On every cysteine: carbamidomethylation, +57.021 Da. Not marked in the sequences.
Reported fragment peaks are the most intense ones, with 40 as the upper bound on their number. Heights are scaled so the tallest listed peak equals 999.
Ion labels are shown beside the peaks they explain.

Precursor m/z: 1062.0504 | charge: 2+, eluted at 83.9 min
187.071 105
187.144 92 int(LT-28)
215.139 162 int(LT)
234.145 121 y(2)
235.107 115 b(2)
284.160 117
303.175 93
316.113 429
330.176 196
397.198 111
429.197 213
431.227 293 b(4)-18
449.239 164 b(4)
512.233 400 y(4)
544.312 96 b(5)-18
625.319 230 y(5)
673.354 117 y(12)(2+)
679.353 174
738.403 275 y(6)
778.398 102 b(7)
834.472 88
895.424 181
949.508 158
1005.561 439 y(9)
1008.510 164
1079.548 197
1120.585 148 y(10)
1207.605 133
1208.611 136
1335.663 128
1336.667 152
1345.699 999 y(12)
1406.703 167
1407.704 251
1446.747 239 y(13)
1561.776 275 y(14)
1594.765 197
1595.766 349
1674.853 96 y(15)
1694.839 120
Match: FSLTLDTPQDGPILIDYSK (prob. 0.99)
PTMs: none | Chemical formula: C97H151N21O32 | Calculated monoisotopic mass: 2122.0834 Da | Precursor mass error: +1.3 ppm | Cleavages seen: 11 of 18 | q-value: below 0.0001 | Protein: Glucose-6-phosphate isomerase (100115189, A0A7M6UW58) | Species: Nasonia vitripennis | Precursor neutral mass: 2122.086 Da
Probably co-isolated: DAEIVGMAQQALTDTQFGAR/2 at m/z 1061.52, with 187.07 -> b(2); 303.18 -> y(3); 316.11 -> b(3); 429.20 -> b(4); 679.35 -> y(6); 895.42 -> y(8); 1008.51 -> y(9); 1079.55 -> y(10); 1207.61 -> y(11); 1335.66 -> y(12); 1406.70 -> y(13); 1594.77 -> y(15)

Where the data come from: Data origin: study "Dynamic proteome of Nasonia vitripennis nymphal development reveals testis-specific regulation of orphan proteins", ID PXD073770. The sample analysed here came from Nasonia vitripennis. Enzymatic digestion was performed using trypsin. Acquired on Q Exactive HF.